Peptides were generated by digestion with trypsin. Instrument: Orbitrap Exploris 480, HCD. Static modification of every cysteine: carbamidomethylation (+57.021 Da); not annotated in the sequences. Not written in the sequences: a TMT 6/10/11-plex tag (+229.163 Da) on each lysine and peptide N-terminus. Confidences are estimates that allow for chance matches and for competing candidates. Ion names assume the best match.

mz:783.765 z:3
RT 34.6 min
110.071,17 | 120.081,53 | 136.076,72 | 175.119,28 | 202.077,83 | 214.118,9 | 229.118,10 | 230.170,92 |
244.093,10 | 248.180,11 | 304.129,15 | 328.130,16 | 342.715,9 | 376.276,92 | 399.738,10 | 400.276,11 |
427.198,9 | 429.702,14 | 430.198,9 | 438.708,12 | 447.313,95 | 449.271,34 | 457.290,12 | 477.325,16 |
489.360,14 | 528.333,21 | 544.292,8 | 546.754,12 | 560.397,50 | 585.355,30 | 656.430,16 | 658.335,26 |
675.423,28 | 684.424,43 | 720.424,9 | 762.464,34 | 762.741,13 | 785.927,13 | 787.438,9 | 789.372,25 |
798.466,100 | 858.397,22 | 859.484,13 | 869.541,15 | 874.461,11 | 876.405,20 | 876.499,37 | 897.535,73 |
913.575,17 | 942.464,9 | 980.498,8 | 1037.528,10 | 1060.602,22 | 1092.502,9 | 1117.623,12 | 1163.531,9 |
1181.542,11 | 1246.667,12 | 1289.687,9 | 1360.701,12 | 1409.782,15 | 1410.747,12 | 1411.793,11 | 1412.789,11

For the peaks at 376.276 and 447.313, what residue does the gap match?
The two peaks differ by 71.037; this matches alanine (A), residue mass 71.037.

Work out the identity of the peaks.
Y immonium (136.076) | internal VN (214.118) | internal DI (229.118) | cleaved tag (230.170) | internal GEG (244.093) | y1 (376.276) | b2 (400.276) | y2 (447.313) | b3 (528.333) | y3 (560.397) | b4 (585.355) | a5 (656.430) | y4 (675.423) | b5 (684.424) | b6 (798.466) | a7 (869.541) | y15-NH3 2+ (874.461) | y6 (876.499) | b7 (897.535) | b8 (1060.602) | b9 (1117.623) | b10 (1246.667) | y11 (1289.687) | b12 (1360.701)

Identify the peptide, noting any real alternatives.
- GIQGVNVYGEGGLNSDIAK	0.99

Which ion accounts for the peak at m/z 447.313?
mz=447.313; ion=y2; description=the last 2 residues (AK), charge 1+

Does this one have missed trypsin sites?
None.

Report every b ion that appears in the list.
b2, b3, b4, b5, b6, b7, b8, b9, b10 and b12.